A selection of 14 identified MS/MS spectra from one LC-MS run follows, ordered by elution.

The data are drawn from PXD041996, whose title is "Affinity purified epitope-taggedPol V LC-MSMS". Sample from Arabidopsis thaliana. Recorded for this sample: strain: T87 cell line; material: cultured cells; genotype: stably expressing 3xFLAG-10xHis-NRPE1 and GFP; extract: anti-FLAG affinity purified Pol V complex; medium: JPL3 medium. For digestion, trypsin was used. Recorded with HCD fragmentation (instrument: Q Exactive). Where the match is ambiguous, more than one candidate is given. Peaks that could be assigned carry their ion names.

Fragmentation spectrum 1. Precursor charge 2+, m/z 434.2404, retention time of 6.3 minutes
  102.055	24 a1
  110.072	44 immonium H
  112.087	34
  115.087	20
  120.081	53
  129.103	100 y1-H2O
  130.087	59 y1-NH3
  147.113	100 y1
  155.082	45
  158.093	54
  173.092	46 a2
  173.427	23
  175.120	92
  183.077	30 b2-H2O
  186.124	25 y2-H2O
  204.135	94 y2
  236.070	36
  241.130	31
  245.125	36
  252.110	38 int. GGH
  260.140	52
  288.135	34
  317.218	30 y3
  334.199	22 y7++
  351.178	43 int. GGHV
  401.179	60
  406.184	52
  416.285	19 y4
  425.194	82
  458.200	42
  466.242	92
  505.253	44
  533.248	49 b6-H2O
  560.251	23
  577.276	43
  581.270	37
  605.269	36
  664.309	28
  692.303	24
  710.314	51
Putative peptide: EAGGHVIGK (very strong)
Molecular formula: C37H62N12O12
Monoisotopic mass: 866.4610 Da
Measured neutral mass: 866.466 Da
Apparently also in the isolation window: REDGFSR, charge 2, m/z 433.71; its peaks: y1 175.120, b3 401.179, b4 458.200, y4 466.242, y5 581.270, b5 605.269, b6 692.303, y6 710.314

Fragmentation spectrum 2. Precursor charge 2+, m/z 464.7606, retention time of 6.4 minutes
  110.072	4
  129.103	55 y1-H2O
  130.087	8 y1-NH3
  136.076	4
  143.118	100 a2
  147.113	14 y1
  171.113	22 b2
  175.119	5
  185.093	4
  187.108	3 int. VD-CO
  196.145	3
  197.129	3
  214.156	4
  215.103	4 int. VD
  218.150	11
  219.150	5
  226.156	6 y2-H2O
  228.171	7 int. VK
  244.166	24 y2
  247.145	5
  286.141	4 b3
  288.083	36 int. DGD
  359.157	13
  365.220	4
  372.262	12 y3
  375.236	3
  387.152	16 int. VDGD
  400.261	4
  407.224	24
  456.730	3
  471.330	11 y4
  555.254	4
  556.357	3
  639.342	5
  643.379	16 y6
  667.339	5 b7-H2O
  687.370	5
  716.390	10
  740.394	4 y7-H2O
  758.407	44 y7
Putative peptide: AVDGDVKPK (very strong)
Molecular formula: C40H69N11O14
Monoisotopic mass: 927.5025 Da
Measured neutral mass: 927.507 Da

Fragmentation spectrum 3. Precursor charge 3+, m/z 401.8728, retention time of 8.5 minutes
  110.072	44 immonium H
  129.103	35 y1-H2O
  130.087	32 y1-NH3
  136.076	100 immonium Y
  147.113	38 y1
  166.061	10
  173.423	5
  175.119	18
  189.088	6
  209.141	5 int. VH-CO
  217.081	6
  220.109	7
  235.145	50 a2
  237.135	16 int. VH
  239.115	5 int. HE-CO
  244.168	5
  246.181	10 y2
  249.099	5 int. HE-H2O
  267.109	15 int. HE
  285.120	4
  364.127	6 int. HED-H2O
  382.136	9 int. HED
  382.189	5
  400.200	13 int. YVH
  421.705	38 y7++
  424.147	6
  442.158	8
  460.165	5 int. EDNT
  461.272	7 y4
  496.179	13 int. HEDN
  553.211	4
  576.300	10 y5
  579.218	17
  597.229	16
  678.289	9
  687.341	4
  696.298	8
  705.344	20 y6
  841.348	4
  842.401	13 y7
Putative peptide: VYVHEDNTVK (very strong)
Molecular formula: C53H82N14O18
Monoisotopic mass: 1202.5932 Da
Measured neutral mass: 1202.597 Da

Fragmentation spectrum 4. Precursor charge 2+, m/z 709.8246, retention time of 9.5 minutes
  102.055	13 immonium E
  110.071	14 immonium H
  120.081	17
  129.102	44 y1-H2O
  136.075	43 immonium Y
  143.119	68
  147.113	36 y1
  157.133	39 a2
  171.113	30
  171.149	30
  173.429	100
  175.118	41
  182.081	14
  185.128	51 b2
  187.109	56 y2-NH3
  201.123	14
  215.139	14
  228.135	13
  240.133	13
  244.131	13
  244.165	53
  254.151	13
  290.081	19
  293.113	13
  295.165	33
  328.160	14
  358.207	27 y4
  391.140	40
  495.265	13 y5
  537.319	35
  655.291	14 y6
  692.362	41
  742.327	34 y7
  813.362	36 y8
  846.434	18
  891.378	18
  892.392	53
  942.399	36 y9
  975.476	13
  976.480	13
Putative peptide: LAEYEASC(+57.02)HGPGK (very strong)
Molecular formula: C60H91N17O21S
Monoisotopic mass: 1417.6296 Da
Measured neutral mass: 1417.635 Da

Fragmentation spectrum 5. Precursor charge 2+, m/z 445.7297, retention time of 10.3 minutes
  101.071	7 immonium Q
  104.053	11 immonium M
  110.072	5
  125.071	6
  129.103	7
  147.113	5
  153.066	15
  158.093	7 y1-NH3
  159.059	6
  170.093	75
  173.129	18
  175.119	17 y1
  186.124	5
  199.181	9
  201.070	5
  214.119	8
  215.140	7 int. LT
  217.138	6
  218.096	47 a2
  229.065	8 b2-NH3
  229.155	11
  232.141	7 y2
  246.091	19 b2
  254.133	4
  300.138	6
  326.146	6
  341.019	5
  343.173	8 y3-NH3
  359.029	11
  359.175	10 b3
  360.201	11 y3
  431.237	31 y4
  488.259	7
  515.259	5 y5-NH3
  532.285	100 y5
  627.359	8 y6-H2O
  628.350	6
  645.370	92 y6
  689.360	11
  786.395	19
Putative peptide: NMLTAQGR (strong) or NMITAQGR (very weak)
Mass alone cannot separate the I and L versions.
Molecular formula: C35H63N13O12S
Monoisotopic mass: 889.4440 Da
Measured neutral mass: 889.445 Da

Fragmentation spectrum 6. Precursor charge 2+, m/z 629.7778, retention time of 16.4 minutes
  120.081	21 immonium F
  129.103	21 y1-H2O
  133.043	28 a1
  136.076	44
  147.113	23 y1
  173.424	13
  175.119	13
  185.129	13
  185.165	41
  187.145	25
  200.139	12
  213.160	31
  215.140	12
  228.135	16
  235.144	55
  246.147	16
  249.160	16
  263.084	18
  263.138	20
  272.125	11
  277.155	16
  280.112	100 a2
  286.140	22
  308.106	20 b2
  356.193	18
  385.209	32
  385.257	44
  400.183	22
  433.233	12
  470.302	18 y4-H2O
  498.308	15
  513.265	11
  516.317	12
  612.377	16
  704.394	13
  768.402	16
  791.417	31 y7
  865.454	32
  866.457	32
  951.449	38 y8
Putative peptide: C(+57.02)FC(+57.02)SSEELVK (strong)
Molecular formula: C52H83N13O19S2
Monoisotopic mass: 1257.5370 Da
Organism: Arabidopsis thaliana
Measured neutral mass: 1257.541 Da

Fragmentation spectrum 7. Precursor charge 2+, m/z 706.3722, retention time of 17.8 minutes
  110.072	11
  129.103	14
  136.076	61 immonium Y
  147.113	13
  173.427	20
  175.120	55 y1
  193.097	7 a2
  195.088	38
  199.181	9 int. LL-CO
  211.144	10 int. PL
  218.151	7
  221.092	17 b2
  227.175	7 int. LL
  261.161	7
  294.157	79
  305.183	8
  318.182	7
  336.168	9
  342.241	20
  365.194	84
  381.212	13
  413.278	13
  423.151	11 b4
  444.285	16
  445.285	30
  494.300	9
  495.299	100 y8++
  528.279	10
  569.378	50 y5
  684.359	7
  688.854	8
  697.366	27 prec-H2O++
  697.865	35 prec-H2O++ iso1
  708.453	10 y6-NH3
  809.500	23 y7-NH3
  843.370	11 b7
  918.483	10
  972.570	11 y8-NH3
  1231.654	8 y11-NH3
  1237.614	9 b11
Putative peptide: YGSDYTRPLLAR (strong)
Molecular formula: C63H98N18O19
Monoisotopic mass: 1410.7256 Da
Measured neutral mass: 1410.730 Da

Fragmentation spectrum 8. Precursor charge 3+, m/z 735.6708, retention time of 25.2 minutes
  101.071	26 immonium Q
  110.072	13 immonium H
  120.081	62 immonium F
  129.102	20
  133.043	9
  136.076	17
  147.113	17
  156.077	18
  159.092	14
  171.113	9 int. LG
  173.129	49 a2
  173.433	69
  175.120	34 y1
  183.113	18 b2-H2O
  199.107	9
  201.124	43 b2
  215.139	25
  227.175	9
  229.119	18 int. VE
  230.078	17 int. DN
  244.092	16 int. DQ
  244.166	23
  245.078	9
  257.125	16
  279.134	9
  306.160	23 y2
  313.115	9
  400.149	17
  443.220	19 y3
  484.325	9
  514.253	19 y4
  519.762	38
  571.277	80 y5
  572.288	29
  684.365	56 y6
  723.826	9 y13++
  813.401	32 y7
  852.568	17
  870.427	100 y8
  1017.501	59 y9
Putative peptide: LSDNTVEADDQFGELGAHMR (very strong)
Molecular formula: C91H141N27O35S
Monoisotopic mass: 2203.9804 Da
Measured neutral mass: 2203.991 Da

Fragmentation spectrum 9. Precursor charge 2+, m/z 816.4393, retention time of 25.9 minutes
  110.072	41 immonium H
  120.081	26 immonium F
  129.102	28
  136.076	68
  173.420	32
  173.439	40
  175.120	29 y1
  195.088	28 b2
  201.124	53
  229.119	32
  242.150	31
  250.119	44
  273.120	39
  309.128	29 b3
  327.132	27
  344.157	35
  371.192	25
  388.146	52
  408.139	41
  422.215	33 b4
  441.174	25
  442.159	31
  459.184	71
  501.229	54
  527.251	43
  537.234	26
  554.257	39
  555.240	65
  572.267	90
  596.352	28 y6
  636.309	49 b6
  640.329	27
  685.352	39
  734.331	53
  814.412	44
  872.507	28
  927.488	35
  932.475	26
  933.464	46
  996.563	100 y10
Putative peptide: HGNLVDPGFVPGPGLR (strong)
Molecular formula: C74H114N22O20
Monoisotopic mass: 1630.8580 Da
Measured neutral mass: 1630.864 Da

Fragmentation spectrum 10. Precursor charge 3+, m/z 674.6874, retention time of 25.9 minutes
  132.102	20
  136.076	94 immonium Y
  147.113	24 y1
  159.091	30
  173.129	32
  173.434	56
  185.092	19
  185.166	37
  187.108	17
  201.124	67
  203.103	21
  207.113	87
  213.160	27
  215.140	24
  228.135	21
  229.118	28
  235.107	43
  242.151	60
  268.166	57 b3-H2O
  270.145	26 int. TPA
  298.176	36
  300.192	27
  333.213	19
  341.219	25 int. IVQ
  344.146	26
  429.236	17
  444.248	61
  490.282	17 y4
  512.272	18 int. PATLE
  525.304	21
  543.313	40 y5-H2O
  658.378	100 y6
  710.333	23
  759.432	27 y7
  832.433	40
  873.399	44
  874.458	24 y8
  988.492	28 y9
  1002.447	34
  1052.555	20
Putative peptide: ATIVQASTVYNDTPATLEK (strong)
Molecular formula: C88H144N22O32
Monoisotopic mass: 2021.0317 Da
Measured neutral mass: 2021.040 Da

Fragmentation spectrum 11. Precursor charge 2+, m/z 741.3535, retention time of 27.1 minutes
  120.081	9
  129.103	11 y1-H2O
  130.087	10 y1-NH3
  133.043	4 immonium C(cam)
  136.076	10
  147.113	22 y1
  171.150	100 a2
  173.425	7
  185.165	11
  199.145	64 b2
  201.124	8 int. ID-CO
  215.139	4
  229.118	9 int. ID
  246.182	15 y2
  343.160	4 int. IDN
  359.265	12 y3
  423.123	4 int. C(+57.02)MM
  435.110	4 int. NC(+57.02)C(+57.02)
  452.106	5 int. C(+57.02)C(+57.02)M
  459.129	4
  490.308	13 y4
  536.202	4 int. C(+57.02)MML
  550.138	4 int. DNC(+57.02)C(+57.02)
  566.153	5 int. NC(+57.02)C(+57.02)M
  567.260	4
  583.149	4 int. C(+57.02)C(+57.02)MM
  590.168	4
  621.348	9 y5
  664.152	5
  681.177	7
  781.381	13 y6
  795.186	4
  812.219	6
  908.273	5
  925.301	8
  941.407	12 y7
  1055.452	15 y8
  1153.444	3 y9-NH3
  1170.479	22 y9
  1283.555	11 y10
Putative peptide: VVIDNC(+57.02)C(+57.02)MMLVK (very strong)
Molecular formula: C61H108N16O18S4
Monoisotopic mass: 1480.6910 Da
Measured neutral mass: 1480.692 Da

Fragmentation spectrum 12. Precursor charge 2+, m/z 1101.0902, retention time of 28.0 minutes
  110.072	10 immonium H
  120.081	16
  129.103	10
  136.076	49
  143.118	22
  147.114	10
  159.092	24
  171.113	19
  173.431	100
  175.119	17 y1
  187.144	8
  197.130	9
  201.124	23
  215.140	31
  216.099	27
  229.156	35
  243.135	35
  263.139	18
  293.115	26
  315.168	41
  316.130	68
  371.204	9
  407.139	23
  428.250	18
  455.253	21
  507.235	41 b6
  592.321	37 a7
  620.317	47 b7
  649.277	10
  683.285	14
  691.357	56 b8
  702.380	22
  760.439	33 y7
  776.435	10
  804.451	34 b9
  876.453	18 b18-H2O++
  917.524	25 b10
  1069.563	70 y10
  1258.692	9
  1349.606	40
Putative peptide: GGGPTHLAILSQPPDTINGSLR (strong)
Molecular formula: C95H157N29O31
Monoisotopic mass: 2200.1600 Da
Measured neutral mass: 2200.166 Da

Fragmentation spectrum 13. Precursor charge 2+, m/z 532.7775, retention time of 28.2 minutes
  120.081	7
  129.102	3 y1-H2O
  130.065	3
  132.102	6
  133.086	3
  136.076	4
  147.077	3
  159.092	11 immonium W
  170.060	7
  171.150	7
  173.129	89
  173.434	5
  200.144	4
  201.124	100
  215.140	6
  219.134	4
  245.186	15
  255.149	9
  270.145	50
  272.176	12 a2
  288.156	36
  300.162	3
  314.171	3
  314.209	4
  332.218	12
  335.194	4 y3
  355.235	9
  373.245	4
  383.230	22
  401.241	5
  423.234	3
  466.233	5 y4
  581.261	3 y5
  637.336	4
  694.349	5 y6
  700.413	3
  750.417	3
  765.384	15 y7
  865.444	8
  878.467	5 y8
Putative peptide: WLALDMSTK (strong)
Molecular formula: C48H77N11O14S
Monoisotopic mass: 1063.5372 Da
Organism: Arabidopsis thaliana
Measured neutral mass: 1063.540 Da
Apparently also in the isolation window: VVDIVDTFR, charge 2, m/z 532.29; its peaks: b3 314.171, y3 423.234, y5 637.336, y6 750.417, y7 865.444

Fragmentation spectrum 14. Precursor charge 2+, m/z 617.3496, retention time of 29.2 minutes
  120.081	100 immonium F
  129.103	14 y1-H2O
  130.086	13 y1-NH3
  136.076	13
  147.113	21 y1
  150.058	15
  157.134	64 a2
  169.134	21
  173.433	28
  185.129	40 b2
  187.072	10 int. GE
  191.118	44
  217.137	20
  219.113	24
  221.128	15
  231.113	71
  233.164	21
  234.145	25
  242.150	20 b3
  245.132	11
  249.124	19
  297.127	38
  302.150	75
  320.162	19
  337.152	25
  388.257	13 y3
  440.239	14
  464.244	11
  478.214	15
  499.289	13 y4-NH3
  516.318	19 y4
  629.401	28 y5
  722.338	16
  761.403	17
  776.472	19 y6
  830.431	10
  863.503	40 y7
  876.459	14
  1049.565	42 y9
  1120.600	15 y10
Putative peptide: LAGESFLQQLK (very strong)
Molecular formula: C56H92N14O17
Monoisotopic mass: 1232.6765 Da
Measured neutral mass: 1232.685 Da